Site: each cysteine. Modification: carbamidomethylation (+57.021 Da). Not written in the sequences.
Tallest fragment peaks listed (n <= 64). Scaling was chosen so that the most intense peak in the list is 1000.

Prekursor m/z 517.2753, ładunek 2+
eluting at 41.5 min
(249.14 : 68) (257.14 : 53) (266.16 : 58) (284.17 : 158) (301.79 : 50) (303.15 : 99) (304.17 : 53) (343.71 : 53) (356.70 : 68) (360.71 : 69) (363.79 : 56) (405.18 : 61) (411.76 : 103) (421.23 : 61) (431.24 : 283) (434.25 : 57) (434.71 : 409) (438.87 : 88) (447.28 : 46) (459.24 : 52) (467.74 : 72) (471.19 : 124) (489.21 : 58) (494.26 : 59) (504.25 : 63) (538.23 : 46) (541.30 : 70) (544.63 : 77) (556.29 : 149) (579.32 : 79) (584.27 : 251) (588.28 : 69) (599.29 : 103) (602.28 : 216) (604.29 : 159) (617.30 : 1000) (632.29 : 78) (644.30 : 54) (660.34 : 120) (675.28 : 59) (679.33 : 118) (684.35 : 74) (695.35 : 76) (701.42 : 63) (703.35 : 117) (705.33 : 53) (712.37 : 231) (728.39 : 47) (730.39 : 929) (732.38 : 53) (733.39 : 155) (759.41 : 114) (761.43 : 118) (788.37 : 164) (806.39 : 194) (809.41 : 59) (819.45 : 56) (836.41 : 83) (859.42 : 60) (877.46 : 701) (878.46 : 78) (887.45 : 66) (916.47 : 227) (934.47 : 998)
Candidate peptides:
  VGFLGEFHK - 0.99
Elemental formula: C50H72N12O12 | Precursor error: -3.1 ppm | Intensity explained: 52% | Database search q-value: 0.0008 | Neutral mass: 1032.536 Da
Fragment ions: 284.17 y2; 431.24 y3; 617.30 y5; 730.39 y6; 877.46 y7; 934.47 y8; 467.74 y8^2+; 304.17 b3; 887.45 b8; 266.16 y2-H2O; 599.29 y5-H2O; 712.37 y6-H2O; 356.70 y6-H2O^2+; 916.47 y8-H2O; 732.38 b7-H2O

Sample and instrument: The proteins had been digested by trypsin. Acquired on timsTOF Pro.